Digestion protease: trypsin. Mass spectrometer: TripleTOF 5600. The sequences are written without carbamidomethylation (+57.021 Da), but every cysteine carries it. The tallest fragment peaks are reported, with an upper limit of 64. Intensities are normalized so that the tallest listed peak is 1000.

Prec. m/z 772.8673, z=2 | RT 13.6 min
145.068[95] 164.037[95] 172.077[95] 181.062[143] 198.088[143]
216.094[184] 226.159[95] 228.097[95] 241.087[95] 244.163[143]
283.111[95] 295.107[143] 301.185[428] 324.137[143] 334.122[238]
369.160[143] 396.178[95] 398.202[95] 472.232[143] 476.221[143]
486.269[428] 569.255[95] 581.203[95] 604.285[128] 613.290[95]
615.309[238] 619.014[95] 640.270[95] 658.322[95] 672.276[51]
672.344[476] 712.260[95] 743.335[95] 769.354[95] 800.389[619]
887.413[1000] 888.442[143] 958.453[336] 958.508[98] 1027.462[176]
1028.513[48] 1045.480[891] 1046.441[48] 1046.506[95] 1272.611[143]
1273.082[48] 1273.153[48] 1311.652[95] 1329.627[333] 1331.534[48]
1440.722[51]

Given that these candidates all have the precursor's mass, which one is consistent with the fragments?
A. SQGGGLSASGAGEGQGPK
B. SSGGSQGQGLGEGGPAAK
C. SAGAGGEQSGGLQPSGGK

Choice A, SQGGGLSASGAGEGQGPK. Matched b and y ions per candidate: 13 for A, 0 for B and 2 for C.

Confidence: near certain
Identified fragments: 198.088 is b(2)-H2O+, 216.094 is b(2)+, 244.163 is y(2)+, 301.185 is y(3)+, 486.269 is y(5)+, 569.255 is b(7)-H2O+, 615.309 is y(6)+, 658.322 is b(8)+, 672.344 is y(7)+, 800.389 is y(9)+, 887.413 is y(10)+, 958.453 is y(11)+, 1027.462 is y(12)-H2O+, 1045.480 is y(12)+, 1272.611 is y(15)+, 1311.652 is y(16)-H2O+, 1329.627 is y(16)+